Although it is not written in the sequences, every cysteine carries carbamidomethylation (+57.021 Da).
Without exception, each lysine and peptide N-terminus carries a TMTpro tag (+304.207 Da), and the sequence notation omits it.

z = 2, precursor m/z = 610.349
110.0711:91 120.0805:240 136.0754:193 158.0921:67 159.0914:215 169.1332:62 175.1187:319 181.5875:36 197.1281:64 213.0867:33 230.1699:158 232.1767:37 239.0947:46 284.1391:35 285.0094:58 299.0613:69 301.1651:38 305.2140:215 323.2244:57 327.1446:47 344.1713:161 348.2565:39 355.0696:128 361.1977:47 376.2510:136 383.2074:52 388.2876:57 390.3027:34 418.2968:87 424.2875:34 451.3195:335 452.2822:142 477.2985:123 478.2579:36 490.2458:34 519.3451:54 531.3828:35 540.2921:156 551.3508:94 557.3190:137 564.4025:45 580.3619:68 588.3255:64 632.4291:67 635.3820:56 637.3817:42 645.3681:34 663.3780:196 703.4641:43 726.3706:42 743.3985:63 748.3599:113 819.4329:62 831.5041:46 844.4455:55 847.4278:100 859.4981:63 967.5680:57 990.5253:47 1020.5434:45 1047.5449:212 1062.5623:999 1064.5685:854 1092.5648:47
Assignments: 175.1187 = y1 +R, 361.1977 = y2 +W, 557.3190 = y4 +PV, 743.3985 = y5 +W, 844.4455 = y6 +T, 376.2510 = b1 +A, 477.2985 = b2 +T, 663.3780 = b3 +W, 859.4981 = b5 +PV, 158.0921 = y1-NH3, 344.1713 = y2-NH3, 540.2921 = y4-NH3, 726.3706 = y5-NH3, 645.3681 = b3-H2O, 348.2565 = a1, 635.3820 = a3, 831.5041 = a5, 383.2074 = internal WPV, 159.0914 = imm. W, 305.2140 = whole tag
Sequence: ATWPVWR (99%)
Modifications: only the fixed ones
Elemental formula: C53[13C]7H87N13[15N]2O12
Calculated monoisotopic mass: 1218.6834 Da
Explained intensity: 30%
Backbone bonds with an ion: 5 of 6
Protein match: Unconventional myosin-Ie (Myo1e, E9Q634)
Organism: Mus musculus
Precursor neutral mass: 1218.683 Da
Residues the ladder does not order: P4-V5

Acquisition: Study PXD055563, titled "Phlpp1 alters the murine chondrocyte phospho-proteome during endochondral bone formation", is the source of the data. Origin (species): Mus musculus. Experimental condition: material: chondrocytes; extract: total protein (unenriched); fraction: 05. Protease for the digest: trypsin. Source instrument: Orbitrap Fusion Lumos.